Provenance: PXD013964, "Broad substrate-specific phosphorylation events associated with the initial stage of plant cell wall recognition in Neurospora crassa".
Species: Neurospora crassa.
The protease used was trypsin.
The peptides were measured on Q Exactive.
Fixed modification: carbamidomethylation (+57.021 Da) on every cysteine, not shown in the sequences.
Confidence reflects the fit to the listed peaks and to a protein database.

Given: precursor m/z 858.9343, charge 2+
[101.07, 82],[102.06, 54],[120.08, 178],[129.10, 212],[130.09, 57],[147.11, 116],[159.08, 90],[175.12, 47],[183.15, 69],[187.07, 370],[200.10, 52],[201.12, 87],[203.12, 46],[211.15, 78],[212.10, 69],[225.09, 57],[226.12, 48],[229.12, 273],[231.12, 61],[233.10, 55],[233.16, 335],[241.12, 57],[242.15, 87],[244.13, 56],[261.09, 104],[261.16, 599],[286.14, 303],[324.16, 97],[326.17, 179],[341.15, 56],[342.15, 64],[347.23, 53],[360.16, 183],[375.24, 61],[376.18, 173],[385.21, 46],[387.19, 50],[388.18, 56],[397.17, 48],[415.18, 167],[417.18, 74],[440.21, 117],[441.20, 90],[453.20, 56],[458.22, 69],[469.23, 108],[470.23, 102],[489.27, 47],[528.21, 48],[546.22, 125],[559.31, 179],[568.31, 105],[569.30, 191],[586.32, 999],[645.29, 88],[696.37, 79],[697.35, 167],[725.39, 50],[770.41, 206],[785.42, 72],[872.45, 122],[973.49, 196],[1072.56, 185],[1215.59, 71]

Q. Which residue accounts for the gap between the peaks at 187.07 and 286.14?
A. With a residue mass of 99.07, valine (V) matches the gap of 99.07.

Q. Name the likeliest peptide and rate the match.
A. GEVEMVVTSAQPLDNK 90%

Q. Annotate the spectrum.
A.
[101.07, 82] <immonium Q>,[102.06, 54] <immonium E>,[120.08, 178] <n/a>,[129.10, 212] <y1-H2O>,[130.09, 57] <y1-NH3>,[147.11, 116] <y1>,[159.08, 90] <a2>,[175.12, 47] <n/a>,[183.15, 69] <internal PL-CO>,[187.07, 370] <b2>,[200.10, 52] <internal AQ>,[201.12, 87] <internal VT>,[203.12, 46] <internal MV-CO>,[211.15, 78] <internal PL>,[212.10, 69] <n/a>,[225.09, 57] <n/a>,[226.12, 48] <internal QP>,[229.12, 273] <internal EV>,[231.12, 61] <internal MV>,[233.10, 55] <internal EM-CO>,[233.16, 335] <n/a>,[241.12, 57] <n/a>,[242.15, 87] <n/a>,[244.13, 56] <y2-NH3>,[261.09, 104] <internal EM>,[261.16, 599] <y2>,[286.14, 303] <b3>,[324.16, 97] <n/a>,[326.17, 179] <internal PLD>,[341.15, 56] <n/a>,[342.15, 64] <internal VEM-H2O>,[347.23, 53] <n/a>,[360.16, 183] <internal VEM>,[375.24, 61] <n/a>,[376.18, 173] <y3>,[385.21, 46] <n/a>,[387.19, 50] <a4>,[388.18, 56] <internal TSAQ>,[397.17, 48] <b4-H2O>,[415.18, 167] <b4>,[417.18, 74] <n/a>,[440.21, 117] <internal PLDN>,[441.20, 90] <n/a>,[453.20, 56] <n/a>,[458.22, 69] <n/a>,[469.23, 108] <n/a>,[470.23, 102] <n/a>,[489.27, 47] <y4>,[528.21, 48] <b5-H2O>,[546.22, 125] <b5>,[559.31, 179] <n/a>,[568.31, 105] <y5-H2O>,[569.30, 191] <y5-NH3>,[586.32, 999] <y5>,[645.29, 88] <b6>,[696.37, 79] <y6-H2O>,[697.35, 167] <y6-NH3>,[725.39, 50] <n/a>,[770.41, 206] <n/a>,[785.42, 72] <y7>,[872.45, 122] <y8>,[973.49, 196] <y9>,[1072.56, 185] <y10>,[1215.59, 71] <n/a>

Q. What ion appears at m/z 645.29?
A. What appears at m/z 645.29 is b6, namely the first 6 residues (GEVEMV), charge 1+.

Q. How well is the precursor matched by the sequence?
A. The deviation from the calculated m/z of 858.9273 is +8.2 ppm.

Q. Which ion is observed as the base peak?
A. The peak at m/z 586.32 is assigned to y5, which represents the last 5 residues (PLDNK), charge 1+.

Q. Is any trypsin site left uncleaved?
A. The peptide contains none.